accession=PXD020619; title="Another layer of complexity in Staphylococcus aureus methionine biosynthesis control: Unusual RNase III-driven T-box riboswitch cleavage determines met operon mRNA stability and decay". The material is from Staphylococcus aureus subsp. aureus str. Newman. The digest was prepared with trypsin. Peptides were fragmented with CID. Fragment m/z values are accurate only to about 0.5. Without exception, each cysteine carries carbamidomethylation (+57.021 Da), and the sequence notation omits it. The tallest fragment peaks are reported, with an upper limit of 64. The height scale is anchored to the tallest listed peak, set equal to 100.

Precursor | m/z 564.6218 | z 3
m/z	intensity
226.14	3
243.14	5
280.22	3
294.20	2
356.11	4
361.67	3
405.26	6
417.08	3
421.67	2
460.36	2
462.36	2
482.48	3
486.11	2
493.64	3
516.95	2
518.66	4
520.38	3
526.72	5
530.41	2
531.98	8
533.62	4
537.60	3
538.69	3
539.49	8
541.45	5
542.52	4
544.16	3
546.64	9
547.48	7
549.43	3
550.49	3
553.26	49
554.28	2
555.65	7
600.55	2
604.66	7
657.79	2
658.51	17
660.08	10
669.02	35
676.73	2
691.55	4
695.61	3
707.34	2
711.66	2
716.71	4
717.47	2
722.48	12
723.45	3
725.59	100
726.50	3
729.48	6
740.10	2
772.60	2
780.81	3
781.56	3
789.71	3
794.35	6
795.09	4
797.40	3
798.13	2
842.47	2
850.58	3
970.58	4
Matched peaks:
- b2, 243.14
- b3, 356.11
- y3, 405.26
- y4, 462.36
- y8^2, 482.48
- y9^2, 546.64
- y11-H2O^2, 660.08
- y11^2, 669.02
- y6, 722.48
- y6 isotope, 723.45
- y12^2, 725.59
- b6, 729.48
- y13^2, 789.71
- b7, 842.47
- y7, 850.58
- b8, 970.58
Proposed peptides:
  NQIEDELQYPGHIK[Label:13C(6)15N(2)]: confident, 99%
Formula: C68[13C]6H114N18[15N]2O25
Precursor error: +1.8 ppm
Explained intensity: 49%
From protein: Ribonuclease Y (rny, A6QGI5)
Residues: 492-505
Protein's organism: Staphylococcus aureus